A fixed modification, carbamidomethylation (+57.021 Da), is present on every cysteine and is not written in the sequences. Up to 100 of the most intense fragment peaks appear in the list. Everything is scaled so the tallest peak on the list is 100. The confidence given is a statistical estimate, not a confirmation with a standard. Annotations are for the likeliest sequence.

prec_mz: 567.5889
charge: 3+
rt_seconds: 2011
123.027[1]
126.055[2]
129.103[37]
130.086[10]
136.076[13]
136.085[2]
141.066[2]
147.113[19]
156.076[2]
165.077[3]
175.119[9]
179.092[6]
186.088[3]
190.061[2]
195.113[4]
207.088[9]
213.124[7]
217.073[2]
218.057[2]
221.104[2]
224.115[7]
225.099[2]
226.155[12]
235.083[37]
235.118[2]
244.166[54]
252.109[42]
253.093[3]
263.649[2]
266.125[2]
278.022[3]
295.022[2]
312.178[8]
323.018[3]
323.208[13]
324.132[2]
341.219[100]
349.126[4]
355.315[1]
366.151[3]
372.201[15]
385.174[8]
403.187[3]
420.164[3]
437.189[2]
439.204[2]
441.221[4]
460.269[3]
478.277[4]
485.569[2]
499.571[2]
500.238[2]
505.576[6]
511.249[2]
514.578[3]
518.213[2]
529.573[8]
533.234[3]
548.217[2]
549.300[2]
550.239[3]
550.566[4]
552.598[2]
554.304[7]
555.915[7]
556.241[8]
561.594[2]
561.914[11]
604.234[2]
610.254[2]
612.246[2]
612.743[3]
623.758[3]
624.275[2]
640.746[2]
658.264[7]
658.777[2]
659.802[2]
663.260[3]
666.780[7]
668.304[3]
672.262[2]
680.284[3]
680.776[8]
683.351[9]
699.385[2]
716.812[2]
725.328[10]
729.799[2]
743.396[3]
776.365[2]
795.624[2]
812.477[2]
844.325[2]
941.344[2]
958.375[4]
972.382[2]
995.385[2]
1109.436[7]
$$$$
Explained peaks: 147.113 is y1 +K; 244.166 is y2 +P; 341.219 is y3 +P; 478.277 is y4 +H; 743.396 is y6 +HQ; 372.201 is y6²⁺; 511.249 is y8²⁺ +YD; 668.304 is y11²⁺ +AEN; 725.328 is y12²⁺ +N; 529.573 is y13³⁺ +H; 252.109 is b2 +NH; 366.151 is b3 +N; 437.189 is b4 +A; 958.375 is b8; 548.217 is b9²⁺ +H; 612.246 is b10²⁺ +Q; 680.776 is b11²⁺ +H; 129.103 is y1-H2O; 130.086 is y1-NH3; 226.155 is y2-H2O; 323.208 is y3-H2O; 460.269 is y4-H2O; 624.275 is y10-NH3²⁺; 659.802 is y11-NH3²⁺; 716.812 is y12-NH3²⁺; 235.083 is b2-NH3; 349.126 is b3-NH3; 420.164 is b4-NH3; 941.344 is b8-NH3; 672.262 is b11-NH3²⁺; 224.115 is a2; 561.914 is p-NH3³⁺; 186.088 is internal NA; 195.113 is internal PP; 225.099 is internal DH-CO; 235.118 is internal HP; 253.093 is internal DH; 266.125 is internal HQ; 403.187 is internal HQH; 500.238 is internal HQHP; 518.213 is internal DHQH; 136.076 is imm(Y)
Best match: NHNAENYDHQHPPK (confidence 99%)
PTMs: none; Matched intensity: 70%; Cleavages seen: 11 of 13; Neutral mass: 1699.745 Da; Order taken from the database: E5-N6, Y7-D8

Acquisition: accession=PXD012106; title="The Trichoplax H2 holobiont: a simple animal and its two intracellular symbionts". The sample analysed here came from Trichoplax sp. H2. Digestion of the proteins employed trypsin. Which instrument and fragmentation? Q Exactive and HCD.